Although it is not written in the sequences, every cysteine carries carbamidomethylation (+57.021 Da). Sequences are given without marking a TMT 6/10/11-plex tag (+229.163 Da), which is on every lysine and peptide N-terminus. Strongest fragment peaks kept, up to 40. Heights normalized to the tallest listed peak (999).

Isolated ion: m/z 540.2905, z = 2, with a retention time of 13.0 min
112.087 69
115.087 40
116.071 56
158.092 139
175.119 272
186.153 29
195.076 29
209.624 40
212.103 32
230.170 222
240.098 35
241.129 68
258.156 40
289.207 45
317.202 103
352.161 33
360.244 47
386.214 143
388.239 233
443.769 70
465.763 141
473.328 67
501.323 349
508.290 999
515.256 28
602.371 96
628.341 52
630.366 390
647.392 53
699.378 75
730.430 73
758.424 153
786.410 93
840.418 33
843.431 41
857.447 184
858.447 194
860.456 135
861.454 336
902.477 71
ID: SALEQM[+15.9949]R
Chance of being right: 98%
PTMs: oxidation on M6 | Share of listed intensity explained: 68% | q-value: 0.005 | From protein: Cytoplasmic dynein 1 heavy chain 1 (DYNC1H1, Q14204) | Location: 60-66 | Taxon: Homo sapiens | Measured neutral mass: 1078.566 Da | Residues whose order the peaks leave open: none
Ion assignments:
- 112.087: imm(R-NH3)
- 158.092: y1-NH3
- 175.119: y1
- 230.170: whole tag
- 258.156: y2-CH4SO
- 289.207: a1
- 317.202: b1
- 360.244: a2
- 386.214: y3-CH4SO
- 388.239: b2
- 473.328: a3
- 501.323: b3
- 508.290: parent-CH4SO++
- 515.256: y4-CH4SO
- 602.371: a4
- 628.341: y5-CH4SO
- 630.366: b4
- 699.378: y6-CH4SO
- 730.430: a5
- 758.424: b5

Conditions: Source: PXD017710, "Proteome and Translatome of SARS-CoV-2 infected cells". Species of origin: Homo sapiens. Proteins were subjected to digestion with trypsin. Run on Q Exactive HF, fragmented with HCD.